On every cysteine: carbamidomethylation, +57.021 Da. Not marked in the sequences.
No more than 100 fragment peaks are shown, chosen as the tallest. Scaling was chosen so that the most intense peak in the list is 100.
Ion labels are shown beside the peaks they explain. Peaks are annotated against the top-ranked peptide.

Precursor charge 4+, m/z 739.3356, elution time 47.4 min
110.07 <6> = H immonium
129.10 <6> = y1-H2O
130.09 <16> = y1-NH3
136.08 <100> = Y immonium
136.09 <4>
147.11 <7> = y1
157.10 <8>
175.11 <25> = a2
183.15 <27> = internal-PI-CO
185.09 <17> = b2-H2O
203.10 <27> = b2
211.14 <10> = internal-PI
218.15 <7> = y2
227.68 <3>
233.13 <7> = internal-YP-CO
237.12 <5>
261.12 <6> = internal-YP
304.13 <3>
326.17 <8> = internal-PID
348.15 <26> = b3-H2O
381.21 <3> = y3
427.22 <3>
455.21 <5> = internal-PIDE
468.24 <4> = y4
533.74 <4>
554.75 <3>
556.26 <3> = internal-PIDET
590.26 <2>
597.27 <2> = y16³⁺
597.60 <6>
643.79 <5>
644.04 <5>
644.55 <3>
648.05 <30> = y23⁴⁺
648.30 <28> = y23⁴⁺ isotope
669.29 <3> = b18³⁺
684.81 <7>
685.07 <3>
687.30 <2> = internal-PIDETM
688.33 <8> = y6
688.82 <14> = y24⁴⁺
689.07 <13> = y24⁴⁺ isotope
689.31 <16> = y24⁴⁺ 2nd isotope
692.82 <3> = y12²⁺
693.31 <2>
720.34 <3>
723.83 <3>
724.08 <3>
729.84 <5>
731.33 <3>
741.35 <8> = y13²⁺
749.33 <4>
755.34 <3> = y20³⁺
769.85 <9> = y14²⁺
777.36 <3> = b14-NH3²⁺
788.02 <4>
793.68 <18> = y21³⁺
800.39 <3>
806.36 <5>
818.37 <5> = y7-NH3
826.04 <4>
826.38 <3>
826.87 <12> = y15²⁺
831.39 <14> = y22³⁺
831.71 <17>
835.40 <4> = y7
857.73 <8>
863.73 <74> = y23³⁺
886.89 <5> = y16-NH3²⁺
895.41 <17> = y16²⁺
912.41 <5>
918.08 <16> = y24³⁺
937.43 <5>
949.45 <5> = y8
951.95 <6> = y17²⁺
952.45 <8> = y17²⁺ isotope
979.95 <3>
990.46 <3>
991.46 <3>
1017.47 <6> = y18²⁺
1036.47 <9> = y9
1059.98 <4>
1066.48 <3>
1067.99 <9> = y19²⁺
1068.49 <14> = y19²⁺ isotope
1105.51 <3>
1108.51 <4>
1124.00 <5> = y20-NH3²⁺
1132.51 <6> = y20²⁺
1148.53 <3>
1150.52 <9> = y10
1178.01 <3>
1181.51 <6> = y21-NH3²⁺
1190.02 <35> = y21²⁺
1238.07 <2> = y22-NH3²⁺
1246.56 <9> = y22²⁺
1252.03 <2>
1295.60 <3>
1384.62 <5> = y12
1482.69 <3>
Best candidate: TTYPIDETMIHNGPPHNSNFGYSYAK [99%]
Chemical formula: C132H188N34O42S
Error: -7.0 ppm
Matched intensity: 81%
Backbone bonds with an ion: 22 of 25
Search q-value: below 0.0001
Organism: Homo sapiens
Stretches of unproven order: P15-H16, G21-Y22

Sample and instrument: Sample origin: Homo sapiens. Recorded for this sample: material: colon biopsy tissue; clinical group: severe ulcerative colitis; treatment: none (no infliximab history). Digestion was done with trypsin. Tandem mass spectra were obtained on Orbitrap Exploris 480 by means of HCD fragmentation.